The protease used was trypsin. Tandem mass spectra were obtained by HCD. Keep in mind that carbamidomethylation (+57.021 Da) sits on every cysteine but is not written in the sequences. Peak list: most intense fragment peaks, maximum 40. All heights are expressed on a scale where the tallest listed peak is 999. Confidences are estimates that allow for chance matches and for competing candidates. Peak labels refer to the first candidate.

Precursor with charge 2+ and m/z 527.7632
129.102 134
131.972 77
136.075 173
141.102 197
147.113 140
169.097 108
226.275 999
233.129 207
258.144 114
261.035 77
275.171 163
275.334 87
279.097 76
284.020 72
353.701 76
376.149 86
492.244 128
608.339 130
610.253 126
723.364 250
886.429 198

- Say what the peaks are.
  129.102 y1-H2O; 136.075 immonium Y; 141.102 a2; 147.113 y1; 169.097 b2; 258.144 y2-NH3; 275.171 y2; 279.097 internal YD; 376.149 internal PYD; 492.244 y8^2; 608.339 y5; 610.253 b5; 723.364 y6; 886.429 y7

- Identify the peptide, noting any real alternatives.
  APYDYAVQK
Posterior probability: 0.99

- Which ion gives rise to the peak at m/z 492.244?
  Ion y8^2 is the peak at m/z 492.244: the last 8 residues (PYDYAVQK), charge 2+.

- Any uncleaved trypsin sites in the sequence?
  No, none.

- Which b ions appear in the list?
  b2 and b5.